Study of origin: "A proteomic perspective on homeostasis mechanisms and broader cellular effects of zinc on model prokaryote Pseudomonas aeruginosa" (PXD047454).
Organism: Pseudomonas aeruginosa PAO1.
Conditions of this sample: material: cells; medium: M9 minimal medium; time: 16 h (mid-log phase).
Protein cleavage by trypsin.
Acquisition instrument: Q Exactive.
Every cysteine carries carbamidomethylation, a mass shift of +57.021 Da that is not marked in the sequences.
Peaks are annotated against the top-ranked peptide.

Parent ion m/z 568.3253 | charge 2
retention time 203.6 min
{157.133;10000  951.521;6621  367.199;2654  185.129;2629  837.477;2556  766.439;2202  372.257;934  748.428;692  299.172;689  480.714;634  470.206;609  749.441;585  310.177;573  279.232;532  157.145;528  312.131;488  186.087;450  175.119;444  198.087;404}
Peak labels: 175.119 = y1 | 837.477 = y7 | 951.521 = y8 | 185.129 = b2 | 299.172 = b3 | 157.133 = a2 | 186.087 = int AN
Ranking:
#1 LANRQHVAAR, strong, 90%
Modifications: none; Molecular formula: C47H82N20O13; Error: -0.9 ppm; Matched intensity: 68%; Bonds covered: 3 of 9; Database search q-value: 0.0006; From protein: UvrABC system protein C (uvrC, Q9I0Q1); Location: 369-378; Precursor neutral mass: 1134.636 Da; Order not fixed by the main ion series: L1-A2, R4-A9